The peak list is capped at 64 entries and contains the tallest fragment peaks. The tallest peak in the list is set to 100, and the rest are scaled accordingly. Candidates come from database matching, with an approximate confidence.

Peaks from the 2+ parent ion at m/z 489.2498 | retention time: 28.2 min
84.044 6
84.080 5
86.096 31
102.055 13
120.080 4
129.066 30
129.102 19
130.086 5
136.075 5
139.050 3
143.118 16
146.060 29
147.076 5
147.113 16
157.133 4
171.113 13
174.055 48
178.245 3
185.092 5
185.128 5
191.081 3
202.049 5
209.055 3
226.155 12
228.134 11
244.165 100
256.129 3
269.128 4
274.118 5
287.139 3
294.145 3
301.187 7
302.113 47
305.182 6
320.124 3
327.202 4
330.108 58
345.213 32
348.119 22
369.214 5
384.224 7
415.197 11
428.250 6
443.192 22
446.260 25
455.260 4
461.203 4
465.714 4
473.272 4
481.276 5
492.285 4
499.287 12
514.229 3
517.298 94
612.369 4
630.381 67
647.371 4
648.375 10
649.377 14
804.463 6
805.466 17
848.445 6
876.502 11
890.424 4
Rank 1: EW(+31.99)IATTPK (strong, 90%)
Molecular formula: C44H68N10O15
Theoretical neutral mass: 976.4866 Da
Precursor error: -1.5 ppm
Explained intensity: 61%
Cleavages seen: 7 of 7
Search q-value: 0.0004
Precursor neutral mass: 976.485 Da
Order taken from the database: none
Peak labels: 147.113 [y1], 244.165 [y2], 345.213 [y3], 446.260 [y4], 517.298 [y5], 630.381 [y6], 848.445 [y7], 348.119 [b2], 461.203 [b3], 129.102 [y1-H2O], 130.086 [y1-NH3], 226.155 [y2-H2O], 327.202 [y3-H2O], 428.250 [y4-H2O], 499.287 [y5-H2O], 612.369 [y6-H2O], 330.108 [b2-H2O], 443.192 [b3-H2O], 514.229 [b4-H2O], 102.055 [a1], 320.124 [a2], 157.133 [int(IA-CO)], 185.128 [int(IA)], 84.044 [imm(E-H2O)], 84.080 [imm(K-NH3)], 86.096 [imm(L/I)]

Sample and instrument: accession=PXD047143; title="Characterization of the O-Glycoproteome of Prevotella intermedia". The sample derives from Prevotella intermedia ATCC 25611 = DSM 20706. Conditions of this sample: strain: ATCC 25611. The proteins underwent trypsin digestion. Instrument: Orbitrap Fusion Lumos.